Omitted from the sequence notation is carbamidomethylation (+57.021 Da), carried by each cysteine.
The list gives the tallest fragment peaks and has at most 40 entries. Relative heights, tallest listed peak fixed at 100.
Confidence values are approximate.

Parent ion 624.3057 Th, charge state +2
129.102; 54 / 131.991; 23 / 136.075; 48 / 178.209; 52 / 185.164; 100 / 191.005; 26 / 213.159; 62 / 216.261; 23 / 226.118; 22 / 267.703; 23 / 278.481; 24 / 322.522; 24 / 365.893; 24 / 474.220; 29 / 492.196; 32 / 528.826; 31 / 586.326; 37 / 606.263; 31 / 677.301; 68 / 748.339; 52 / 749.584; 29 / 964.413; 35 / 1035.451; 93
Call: LVASEAAMDNAR (90%)
Chemical formula: C50H86N16O19S | Calculated mass: 1246.5976 Da | Precursor error: -0.6 ppm | Backbone bonds with an ion: 5 of 11 | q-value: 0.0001 | Protein's organism: Mycolicibacterium smegmatis | Neutral mass: 1246.597 Da | Stretches of unproven order: L1-V2, S4-E5, M8-R12
Annotated peaks:
| m/z | ion |
|---|---|
| 185.164 | a2 |
| 213.159 | b2 |
| 606.263 | y5 |
| 677.301 | y6 |
| 748.339 | y7 |
| 964.413 | y9 |
| 1035.451 | y10 |

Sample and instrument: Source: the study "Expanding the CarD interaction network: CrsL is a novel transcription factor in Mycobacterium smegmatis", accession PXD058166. The sample originates from Mycolicibacterium smegmatis. Sample conditions: material: cells; genotype: ApeB-FLAG; treatment: anhydrotetracycline induction; dose: 10 ng/mL anhydrotetracycline; time: stationary phase (24 h); medium: Middlebrook 7H9 with 0.2% glycerol and 0.05% Tween 80; extract: anti-FLAG immunoprecipitation eluate. The protease here was trypsin. Precursors were fragmented using HCD; instrument: Orbitrap Fusion Lumos.